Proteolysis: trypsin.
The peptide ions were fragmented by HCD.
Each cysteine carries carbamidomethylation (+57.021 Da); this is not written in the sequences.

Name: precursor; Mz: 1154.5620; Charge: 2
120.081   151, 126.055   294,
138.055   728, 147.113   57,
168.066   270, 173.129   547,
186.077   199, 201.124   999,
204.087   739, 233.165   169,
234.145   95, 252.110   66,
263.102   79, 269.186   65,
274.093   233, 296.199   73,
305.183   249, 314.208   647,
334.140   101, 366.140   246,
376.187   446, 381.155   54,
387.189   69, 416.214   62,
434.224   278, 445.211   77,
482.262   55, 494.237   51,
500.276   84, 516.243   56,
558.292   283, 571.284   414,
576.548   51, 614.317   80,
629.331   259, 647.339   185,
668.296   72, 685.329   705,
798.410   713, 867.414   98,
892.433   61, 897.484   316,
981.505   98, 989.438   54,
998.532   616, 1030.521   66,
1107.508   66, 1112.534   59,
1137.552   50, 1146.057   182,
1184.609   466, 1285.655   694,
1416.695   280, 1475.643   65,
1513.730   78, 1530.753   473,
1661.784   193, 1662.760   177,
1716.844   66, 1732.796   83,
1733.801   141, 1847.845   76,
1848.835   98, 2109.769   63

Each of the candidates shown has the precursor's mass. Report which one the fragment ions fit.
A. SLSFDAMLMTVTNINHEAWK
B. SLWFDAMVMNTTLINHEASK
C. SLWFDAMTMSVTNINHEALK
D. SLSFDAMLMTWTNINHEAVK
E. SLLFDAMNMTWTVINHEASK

E, which is SLLFDAMNMTWTVINHEASK. The b and y ions that match come to 3 for A, 9 for B, 4 for C, 2 for D and 19 for E.

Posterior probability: 99%
Fragment ions: b2 201.12; y7 798.41; y6 685.33; y11 1285.66; b3 314.21; y9 998.53; a2 173.13; y13 1530.75; y10 1184.61; int. LFD 376.19; y5 571.28; y8 897.48; b5-H2O 558.29; y12 1416.70; y4 434.22; b6-H2O 629.33; y3 305.18; y14 1661.78; b6 647.34; precursor-NH3++ 1146.06; F immonium 120.08; int. FDA 334.14; y9-NH3 981.51; y16 M+1 1848.84; y2 234.15; int. FD 263.10; y13-NH3 1513.73; y16 1847.85; b3-H2O 296.20; y6-NH3 668.30; int. NH 252.11; y4-H2O 416.21; b8 892.43; y1 147.11; y17-NH3++ 989.44; int. NHE 381.16; int. INHE 494.24